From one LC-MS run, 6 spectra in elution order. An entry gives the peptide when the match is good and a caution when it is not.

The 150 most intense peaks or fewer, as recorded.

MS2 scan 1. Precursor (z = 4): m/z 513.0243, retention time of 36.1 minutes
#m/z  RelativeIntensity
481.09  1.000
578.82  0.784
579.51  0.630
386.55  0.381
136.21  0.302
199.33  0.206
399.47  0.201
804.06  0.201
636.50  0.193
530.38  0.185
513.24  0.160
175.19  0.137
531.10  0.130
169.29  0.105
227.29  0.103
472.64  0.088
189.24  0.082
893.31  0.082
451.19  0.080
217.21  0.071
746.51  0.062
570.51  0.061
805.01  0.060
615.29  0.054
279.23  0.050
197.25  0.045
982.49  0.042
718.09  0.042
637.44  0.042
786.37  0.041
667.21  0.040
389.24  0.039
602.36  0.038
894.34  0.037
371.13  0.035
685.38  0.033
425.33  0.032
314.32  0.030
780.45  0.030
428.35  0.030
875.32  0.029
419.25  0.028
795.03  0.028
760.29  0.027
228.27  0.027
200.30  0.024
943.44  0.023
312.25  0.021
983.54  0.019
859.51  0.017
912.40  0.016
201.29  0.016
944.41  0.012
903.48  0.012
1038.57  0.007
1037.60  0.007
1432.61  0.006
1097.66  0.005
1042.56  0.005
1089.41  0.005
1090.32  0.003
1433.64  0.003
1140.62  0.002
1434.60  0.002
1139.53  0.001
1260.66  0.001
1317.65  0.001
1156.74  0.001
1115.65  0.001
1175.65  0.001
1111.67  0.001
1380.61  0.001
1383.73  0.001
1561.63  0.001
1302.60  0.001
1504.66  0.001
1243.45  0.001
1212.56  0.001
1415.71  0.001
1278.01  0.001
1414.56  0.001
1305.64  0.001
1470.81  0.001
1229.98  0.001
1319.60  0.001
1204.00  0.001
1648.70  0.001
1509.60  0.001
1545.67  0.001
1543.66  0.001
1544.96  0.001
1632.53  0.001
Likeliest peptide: LLSEN[Deamidated]GYDPVYGARPLKR (95%)
PTMs: deamidation on N5
Calculated mass: 2048.0691 Da
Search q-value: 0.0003
Observed mass: 2048.068 Da
Ions assigned: [(136.21, "imm Y"), (175.19, "y1"), (199.33, "a2"), (227.29, "b2"), (314.32, "b3"), (386.55, "y10^3"), (399.47, "y7^2"), (425.33, "b4-H2O"), (481.09, "y8^2"), (530.38, "y9^2"), (578.82, "y10^2"), (615.29, "b6"), (636.50, "y11^2"), (718.09, "y12^2"), (746.51, "y13^2"), (780.45, "y7-NH3"), (795.03, "y14-H2O^2"), (804.06, "y14^2"), (875.32, "b8-H2O"), (893.31, "b8"), (894.34, "b8 isotope"), (943.44, "y8-NH3"), (944.41, "y8-NH3 isotope")]

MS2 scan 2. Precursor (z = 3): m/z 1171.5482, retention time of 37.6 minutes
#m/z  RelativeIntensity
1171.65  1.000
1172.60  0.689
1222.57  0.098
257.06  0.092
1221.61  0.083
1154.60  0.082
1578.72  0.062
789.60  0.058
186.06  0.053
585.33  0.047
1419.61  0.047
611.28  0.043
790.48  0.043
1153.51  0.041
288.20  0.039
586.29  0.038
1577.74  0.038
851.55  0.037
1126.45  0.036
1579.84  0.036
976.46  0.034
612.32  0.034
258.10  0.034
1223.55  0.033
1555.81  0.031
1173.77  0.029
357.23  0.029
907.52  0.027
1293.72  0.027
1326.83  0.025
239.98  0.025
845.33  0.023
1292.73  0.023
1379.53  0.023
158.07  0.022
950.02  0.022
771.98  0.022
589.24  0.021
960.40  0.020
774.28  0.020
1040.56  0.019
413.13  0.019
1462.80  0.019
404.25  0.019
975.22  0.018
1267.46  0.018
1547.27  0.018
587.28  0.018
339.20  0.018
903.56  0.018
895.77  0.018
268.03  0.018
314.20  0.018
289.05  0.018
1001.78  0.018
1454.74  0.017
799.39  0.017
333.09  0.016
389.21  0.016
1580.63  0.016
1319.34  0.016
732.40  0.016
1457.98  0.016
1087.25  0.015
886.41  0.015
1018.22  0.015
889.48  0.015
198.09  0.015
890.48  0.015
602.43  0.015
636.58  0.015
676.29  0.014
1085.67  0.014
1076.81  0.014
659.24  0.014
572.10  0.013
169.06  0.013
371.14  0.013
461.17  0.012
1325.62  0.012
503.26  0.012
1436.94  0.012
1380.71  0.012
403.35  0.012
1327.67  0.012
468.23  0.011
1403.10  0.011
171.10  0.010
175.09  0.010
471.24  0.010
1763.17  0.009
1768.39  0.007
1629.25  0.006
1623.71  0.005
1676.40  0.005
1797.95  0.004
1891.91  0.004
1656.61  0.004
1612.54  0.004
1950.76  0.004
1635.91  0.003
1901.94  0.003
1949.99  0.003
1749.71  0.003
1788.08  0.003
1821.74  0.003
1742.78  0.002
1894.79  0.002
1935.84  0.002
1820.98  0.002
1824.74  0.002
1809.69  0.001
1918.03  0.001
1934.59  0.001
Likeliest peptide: NAAFGQSGGANSDSNSVGNAQ[Deamidated]PTSAPSVESHPVLEK (50%); else NAAFGQSGGANSDSNSVGN[Deamidated]AQPTSAPSVESHPVLEK (15%); else NAAFGQSGGAN[Deamidated]SDSNSVGNAQPTSAPSVESHPVLEK (10%); else none of these (25%)
Observed mass: 3511.623 Da
Ions assigned for the first candidate: [(158.07, "a2"), (169.06, "b2-NH3"), (186.06, "b2"), (239.98, "b3-NH3"), (257.06, "b3"), (371.14, "y3-H2O"), (389.21, "y3"), (404.25, "b4"), (461.17, "b5"), (471.24, "y4-NH3"), (585.33, "y5"), (589.24, "b6"), (611.28, "y11^2"), (659.24, "b7-NH3"), (676.29, "b7"), (789.60, "y15^2"), (889.48, "y17^2"), (975.22, "y19^2"), (1018.22, "y31^3"), (1221.61, "y11"), (1292.73, "y12"), (1326.83, "y26^2"), (1419.61, "y29^2"), (1462.80, "y30^2"), (1577.74, "y15"), (1891.91, "y18"), (1935.84, "b21")]

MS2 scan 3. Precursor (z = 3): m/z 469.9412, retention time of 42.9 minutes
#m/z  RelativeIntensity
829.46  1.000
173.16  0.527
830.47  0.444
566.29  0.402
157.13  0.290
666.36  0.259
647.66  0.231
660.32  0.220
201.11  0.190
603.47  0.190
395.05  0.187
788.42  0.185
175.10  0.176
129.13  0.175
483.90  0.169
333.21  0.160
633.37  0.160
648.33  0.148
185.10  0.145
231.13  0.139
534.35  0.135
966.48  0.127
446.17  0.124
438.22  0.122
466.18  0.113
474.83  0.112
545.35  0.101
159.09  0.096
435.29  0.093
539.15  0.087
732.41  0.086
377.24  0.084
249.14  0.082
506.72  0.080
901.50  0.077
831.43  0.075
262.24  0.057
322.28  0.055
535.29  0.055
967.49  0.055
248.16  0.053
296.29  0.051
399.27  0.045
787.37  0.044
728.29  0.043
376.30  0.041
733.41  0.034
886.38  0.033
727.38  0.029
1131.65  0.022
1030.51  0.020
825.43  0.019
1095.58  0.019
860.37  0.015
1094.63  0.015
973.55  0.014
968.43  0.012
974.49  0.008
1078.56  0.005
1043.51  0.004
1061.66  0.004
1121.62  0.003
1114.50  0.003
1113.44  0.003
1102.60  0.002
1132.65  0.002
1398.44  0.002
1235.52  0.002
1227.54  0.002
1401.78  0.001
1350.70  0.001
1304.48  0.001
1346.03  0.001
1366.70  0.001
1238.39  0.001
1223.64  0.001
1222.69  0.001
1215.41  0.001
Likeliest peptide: LAQQ[Deamidated]HPVVVLFR (50%); else LAQ[Deamidated]QHPVVVLFR (45%)
Observed mass: 1406.802 Da
Ions assigned for the first candidate: [(157.13, "a2 or y1-H2O"), (175.10, "y1"), (185.10, "b2"), (322.28, "y2"), (435.29, "y3"), (438.22, "b8^2"), (483.90, "y8^2"), (534.35, "y4"), (535.29, "y4 isotope"), (633.37, "y5"), (647.66, "y11^2"), (732.41, "y6"), (733.41, "y6 isotope"), (829.46, "y7"), (830.47, "y7 isotope"), (966.48, "y8"), (967.49, "y8 isotope"), (973.55, "b9"), (974.49, "b9 isotope"), (1095.58, "y9"), (1223.64, "y10")]

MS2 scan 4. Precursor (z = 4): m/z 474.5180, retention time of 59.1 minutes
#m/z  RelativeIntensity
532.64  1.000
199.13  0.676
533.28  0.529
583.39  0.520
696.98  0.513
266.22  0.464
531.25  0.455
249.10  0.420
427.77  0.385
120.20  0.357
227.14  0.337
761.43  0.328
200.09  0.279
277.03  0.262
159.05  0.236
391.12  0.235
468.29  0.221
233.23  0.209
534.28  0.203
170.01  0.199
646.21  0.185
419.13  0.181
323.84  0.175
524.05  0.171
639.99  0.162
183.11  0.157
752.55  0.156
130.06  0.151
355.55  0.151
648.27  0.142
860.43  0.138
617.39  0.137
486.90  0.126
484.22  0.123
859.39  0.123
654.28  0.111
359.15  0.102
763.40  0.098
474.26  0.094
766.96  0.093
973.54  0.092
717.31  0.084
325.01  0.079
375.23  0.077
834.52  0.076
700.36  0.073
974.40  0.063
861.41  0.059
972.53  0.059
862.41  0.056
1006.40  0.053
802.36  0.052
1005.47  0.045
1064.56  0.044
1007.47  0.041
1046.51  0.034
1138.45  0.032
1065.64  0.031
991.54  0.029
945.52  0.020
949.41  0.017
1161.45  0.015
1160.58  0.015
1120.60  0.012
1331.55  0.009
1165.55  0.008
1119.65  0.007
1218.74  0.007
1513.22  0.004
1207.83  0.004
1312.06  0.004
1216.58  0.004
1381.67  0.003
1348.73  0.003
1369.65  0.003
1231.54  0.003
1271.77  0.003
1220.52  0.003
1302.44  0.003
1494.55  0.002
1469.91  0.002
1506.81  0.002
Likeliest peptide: ILFENLTPLHAN[Deamidated]SRLR (90%)
PTMs: deamidation on N12
Calculated mass: 1894.0425 Da
Observed mass: 1894.043 Da
Ions assigned: [(120.20, "imm F"), (199.13, "a2"), (227.14, "b2"), (266.22, "y4^2"), (323.84, "y5^2"), (355.55, "y9^3"), (359.15, "y6^2"), (427.77, "y7^2"), (484.22, "y8^2"), (531.25, "y4"), (532.64, "y9^2"), (583.39, "y10^2"), (617.39, "b5"), (639.99, "y11^2"), (646.21, "y5"), (696.98, "y12^2"), (700.36, "y6-NH3"), (717.31, "y6"), (752.55, "y13-H2O^2"), (761.43, "y13^2"), (1046.51, "y9-H2O"), (1064.56, "y9"), (1065.64, "y9 isotope"), (1165.55, "y10")]

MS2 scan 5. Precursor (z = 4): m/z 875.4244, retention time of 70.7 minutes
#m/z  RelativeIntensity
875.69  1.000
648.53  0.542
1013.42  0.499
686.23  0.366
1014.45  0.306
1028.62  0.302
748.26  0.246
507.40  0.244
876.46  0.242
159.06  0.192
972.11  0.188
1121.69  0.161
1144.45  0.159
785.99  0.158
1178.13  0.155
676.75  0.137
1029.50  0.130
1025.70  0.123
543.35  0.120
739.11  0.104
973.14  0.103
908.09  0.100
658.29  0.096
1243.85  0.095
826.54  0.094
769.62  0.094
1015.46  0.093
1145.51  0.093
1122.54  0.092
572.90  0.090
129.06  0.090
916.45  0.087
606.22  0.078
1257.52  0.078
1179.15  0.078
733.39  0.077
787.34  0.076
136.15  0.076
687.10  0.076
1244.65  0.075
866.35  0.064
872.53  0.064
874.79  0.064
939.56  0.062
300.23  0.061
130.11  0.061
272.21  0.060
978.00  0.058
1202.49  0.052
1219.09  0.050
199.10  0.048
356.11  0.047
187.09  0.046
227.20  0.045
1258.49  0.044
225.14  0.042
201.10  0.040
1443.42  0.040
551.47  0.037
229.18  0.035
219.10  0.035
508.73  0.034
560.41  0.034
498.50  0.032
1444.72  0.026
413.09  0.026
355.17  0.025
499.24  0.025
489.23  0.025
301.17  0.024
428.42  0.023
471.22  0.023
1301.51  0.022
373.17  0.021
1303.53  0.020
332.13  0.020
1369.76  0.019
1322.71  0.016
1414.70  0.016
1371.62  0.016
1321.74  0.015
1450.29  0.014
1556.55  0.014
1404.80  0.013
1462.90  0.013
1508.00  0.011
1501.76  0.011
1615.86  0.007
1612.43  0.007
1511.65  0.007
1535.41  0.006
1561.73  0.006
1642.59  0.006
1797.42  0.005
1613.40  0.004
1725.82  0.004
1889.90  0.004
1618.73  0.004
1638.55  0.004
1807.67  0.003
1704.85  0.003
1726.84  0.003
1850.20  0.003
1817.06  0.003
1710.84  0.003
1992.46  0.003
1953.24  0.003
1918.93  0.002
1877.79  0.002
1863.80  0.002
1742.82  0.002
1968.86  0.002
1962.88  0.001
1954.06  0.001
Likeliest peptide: HSEYNPSSTERLHLYQIWIMPEEN[Deamidated]GITPR (99%)
PTMs: deamidation on N24
Calculated mass: 3497.6674 Da
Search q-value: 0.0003
Observed mass: 3497.668 Da
Ions assigned: [(136.15, "imm Y"), (159.06, "imm W"), (187.09, "y3^2"), (225.14, "b2"), (272.21, "y2"), (355.17, "y3-H2O"), (356.11, "y3-NH3"), (373.17, "y3"), (489.23, "a4"), (499.24, "b4-H2O"), (507.40, "y9^2"), (543.35, "y5"), (551.47, "b14^3"), (572.90, "y10^2"), (648.53, "b16^3"), (658.29, "y6"), (686.23, "b17^3"), (748.26, "b18^3"), (785.99, "b19^3"), (787.34, "y7"), (826.54, "b14^2"), (908.09, "b15^2"), (916.45, "y8"), (972.11, "b16^2"), (1013.42, "y9"), (1014.45, "y9 isotope"), (1028.62, "b17^2"), (1121.69, "b18^2"), (1144.45, "y10"), (1145.51, "y10 isotope"), (1178.13, "b19^2"), (1243.85, "b20^2"), (1257.52, "y11"), (1258.49, "y11 isotope"), (1443.42, "y12"), (1556.55, "y13")]

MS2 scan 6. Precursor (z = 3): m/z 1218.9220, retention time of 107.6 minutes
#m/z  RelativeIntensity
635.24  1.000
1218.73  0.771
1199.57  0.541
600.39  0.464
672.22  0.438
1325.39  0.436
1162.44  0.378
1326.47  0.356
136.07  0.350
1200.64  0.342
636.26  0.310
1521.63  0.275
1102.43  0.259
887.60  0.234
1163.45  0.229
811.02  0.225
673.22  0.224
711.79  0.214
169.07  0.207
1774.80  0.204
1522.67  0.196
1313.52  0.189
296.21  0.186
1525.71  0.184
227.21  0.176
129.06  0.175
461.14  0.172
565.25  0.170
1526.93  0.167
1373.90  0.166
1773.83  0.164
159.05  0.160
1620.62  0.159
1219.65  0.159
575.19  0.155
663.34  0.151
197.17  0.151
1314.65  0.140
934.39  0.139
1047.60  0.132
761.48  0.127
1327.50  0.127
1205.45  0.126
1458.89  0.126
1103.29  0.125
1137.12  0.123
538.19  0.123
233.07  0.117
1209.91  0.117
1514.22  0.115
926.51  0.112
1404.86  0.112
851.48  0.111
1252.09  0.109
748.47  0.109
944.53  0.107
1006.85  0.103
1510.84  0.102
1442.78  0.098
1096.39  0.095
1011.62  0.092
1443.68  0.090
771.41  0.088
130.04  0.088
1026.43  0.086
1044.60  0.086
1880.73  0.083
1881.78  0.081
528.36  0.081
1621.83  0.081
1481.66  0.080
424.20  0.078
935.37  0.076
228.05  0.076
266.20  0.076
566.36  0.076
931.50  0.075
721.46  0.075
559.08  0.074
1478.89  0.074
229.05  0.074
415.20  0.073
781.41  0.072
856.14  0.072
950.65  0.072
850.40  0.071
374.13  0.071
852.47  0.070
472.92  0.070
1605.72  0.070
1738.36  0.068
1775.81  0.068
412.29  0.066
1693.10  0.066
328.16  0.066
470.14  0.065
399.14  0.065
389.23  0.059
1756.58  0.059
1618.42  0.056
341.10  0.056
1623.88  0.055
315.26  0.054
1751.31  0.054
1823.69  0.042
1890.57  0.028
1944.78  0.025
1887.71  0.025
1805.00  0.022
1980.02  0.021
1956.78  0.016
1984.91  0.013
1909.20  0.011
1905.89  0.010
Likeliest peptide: not identified
Observed mass: 3653.744 Da

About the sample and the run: Proteolysis: trypsin. Fragmentation by HCD; spectra measured on Orbitrap Fusion. Fragment m/z values are accurate only to about 0.5.